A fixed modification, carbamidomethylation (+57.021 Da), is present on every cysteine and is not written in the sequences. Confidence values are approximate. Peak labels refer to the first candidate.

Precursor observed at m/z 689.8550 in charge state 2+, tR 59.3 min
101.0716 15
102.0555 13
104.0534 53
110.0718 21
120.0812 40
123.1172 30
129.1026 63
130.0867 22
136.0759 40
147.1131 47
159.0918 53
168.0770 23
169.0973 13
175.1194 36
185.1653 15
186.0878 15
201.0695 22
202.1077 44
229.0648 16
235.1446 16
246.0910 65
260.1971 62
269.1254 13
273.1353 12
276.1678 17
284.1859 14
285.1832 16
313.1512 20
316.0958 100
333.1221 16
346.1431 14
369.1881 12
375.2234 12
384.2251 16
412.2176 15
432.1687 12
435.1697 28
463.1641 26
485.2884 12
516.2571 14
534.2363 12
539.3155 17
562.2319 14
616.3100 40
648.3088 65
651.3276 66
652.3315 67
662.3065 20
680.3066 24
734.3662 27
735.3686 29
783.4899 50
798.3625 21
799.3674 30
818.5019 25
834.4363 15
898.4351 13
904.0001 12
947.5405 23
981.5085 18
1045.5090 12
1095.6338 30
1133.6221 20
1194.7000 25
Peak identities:
ion	m/z
b(2)	246.09
y(1)-H2O	129.10
y(2)	260.20
immonium W	159.09
immonium M	104.05
y(1)	147.11
y(7)	818.50
y(8)	947.54
y(1)-NH3	130.09
y(9)	1133.62
b(2)-NH3	229.06
immonium E	102.06
b(3)	432.17
y(3)	375.22
Hits: {"MNWETTLKDLK": "99%"}
Formula: C61H99N15O19S
Calculated monoisotopic mass: 1377.6962 Da
Share of listed intensity explained: 28%
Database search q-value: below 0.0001
Organism: Ectocarpus siliculosus

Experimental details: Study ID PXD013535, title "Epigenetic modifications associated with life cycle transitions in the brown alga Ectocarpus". organism=Ectocarpus siliculosus. The sample: strain: Ec32; material: histones from isolated nuclei; extract: acid-extracted histones, SDS-PAGE gel band, protease digest. The proteins underwent trypsin digestion. The instrument was Q Exactive HF-X, and the fragmentation method was HCD.